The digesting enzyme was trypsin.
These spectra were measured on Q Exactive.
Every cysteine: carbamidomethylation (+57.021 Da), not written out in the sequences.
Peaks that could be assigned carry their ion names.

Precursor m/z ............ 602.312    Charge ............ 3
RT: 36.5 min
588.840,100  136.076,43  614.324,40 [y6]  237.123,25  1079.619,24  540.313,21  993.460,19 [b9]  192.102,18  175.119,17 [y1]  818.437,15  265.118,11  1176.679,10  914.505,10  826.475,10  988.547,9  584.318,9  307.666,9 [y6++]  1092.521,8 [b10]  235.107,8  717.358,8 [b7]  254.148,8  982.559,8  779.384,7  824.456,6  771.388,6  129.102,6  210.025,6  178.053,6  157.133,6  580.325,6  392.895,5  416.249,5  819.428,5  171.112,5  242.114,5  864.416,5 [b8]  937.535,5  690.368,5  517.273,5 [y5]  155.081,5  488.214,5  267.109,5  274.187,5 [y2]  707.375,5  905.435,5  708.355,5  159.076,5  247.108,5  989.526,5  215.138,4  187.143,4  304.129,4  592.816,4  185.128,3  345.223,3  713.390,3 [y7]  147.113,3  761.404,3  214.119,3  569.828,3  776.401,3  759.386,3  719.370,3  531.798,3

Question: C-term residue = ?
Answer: That is arginine (R).

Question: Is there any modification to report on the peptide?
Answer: No.

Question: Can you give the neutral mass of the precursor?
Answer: 1803.914 Da; that is (m/z − 1.00728) times 3.

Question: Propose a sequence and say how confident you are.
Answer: RVESGTSFEVVPGGEVR, confident